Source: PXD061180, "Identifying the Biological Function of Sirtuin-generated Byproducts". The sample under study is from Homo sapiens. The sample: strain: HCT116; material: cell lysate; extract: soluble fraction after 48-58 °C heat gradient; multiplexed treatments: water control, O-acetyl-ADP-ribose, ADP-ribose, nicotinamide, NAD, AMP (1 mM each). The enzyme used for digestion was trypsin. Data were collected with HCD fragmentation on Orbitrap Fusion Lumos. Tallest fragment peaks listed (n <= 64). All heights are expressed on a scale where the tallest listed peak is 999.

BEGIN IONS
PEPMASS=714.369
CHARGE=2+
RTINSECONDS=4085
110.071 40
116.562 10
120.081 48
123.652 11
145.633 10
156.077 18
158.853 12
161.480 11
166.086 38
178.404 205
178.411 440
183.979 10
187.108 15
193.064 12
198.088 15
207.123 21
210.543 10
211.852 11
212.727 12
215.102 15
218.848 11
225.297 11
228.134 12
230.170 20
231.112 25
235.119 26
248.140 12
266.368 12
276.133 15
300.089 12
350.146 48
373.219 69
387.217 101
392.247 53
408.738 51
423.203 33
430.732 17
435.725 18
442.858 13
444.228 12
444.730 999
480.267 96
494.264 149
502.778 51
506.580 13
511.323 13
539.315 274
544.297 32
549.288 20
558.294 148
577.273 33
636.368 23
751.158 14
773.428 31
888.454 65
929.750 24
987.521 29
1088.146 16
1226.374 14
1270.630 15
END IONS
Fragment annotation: 110.07: immonium H, 120.08: immonium F, 166.09: y1, 187.11: int. DV-CO, 207.12: int. PH-CO, 215.10: int. DV, 228.13: int. VQ, 235.12: int. PH, 248.14: int. QF-CO, 276.13: int. QF, 350.15: int. PHD, 387.22: b4^2+, 392.25: b1, 423.20: y3-H2O, 435.73: b5-H2O^2+, 444.73: b5^2+, 494.26: b6^2+, 511.32: a2, 539.32: b2, 549.29: b7-H2O^2+, 558.29: b7^2+, 577.27: int. PHDVQ, 636.37: b3, 773.43: b4, 888.45: b5, 987.52: b6
Top candidate: [+304.2071]-SFPHDVQFF
Match probability: 0.99
Modifications: a TMTpro tag on the N-terminus | Molecular formula: C63[13C]7H95N13[15N]2O17 | Calculated monoisotopic mass: 1426.7206 Da | Bonds covered: 8 of 8 | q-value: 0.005 | Protein: Chaperone Ric-8A (RIC8A, Q9NPQ8) | Taxon: Homo sapiens | Residues whose order the peaks leave open: none